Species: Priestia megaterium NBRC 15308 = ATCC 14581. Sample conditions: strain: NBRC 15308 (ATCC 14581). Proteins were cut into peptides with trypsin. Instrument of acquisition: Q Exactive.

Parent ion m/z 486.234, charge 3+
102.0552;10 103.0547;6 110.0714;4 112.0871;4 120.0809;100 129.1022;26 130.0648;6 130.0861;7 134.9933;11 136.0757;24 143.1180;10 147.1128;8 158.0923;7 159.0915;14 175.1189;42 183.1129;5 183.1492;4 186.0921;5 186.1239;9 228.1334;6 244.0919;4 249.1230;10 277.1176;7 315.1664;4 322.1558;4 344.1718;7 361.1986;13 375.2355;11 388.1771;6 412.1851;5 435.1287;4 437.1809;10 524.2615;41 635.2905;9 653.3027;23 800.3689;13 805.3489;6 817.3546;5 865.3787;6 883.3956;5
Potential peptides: {"GKQDEVFEYWR": "secure"}
PTMs: none; Elemental formula: C67H93N17O20; Calculated mass: 1455.6783 Da; Explained intensity: 68%; Bonds covered: 6 of 10; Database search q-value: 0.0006; Neutral mass: 1455.680 Da; Stretches of unproven order: G1-K2, Q3-V6
Fragment assignments:
m/z 102.0552: Imm-E
m/z 112.0871: Imm-R-NH3
m/z 120.0809: Imm-F
m/z 136.0757: Imm-Y
m/z 158.0923: y1-NH3
m/z 159.0915: Imm-W
m/z 175.1189: y1
m/z 186.1239: b2
m/z 244.0919: int. QD
m/z 249.1230: int. FE-CO
m/z 277.1176: int. FE
m/z 344.1718: y2-NH3
m/z 361.1986: y2
m/z 412.1851: b4-NH3
m/z 524.2615: y3
m/z 635.2905: y4-H2O
m/z 653.3027: y4
m/z 800.3689: y5